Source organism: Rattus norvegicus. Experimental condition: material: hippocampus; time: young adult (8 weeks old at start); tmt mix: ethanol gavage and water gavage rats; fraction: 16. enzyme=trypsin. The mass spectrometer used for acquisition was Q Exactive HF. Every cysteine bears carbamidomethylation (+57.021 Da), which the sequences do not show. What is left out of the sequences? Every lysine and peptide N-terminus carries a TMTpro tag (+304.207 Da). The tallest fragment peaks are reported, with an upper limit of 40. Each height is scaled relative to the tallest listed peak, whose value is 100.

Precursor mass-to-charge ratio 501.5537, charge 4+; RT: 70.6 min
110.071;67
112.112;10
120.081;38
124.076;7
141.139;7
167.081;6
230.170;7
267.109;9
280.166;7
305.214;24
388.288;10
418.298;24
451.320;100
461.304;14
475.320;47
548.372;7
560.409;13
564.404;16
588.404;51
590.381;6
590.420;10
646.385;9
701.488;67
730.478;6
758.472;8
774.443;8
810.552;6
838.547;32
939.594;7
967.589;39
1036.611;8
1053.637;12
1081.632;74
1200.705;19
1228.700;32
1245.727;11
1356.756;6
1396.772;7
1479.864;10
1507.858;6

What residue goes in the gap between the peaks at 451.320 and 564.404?
The distance between the peaks is 113.084, which fits the residue mass of leucine or isoleucine (L/I), 113.084.

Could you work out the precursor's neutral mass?
2002.186 Da, calculated as (m/z − 1.00728) × 4.

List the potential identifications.
IGILHENFQT[-18.0106]LK, 90%

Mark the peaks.
y1 451.320 | b7 1081.632 | b4 701.488 | immonium H 110.071 | b3 588.404 | b2 475.320 | b6 967.589 | immonium F 120.081 | b5 838.547 | b8 1228.700 | b1 418.298 | whole tag 305.214 | a8 1200.705 | y2 564.404 | a3 560.409 | a7 1053.637 | internal-HE 267.109 | y6 1036.611 | y4-NH3 758.472 | a6 939.594 | b9 1356.756 | a5 810.552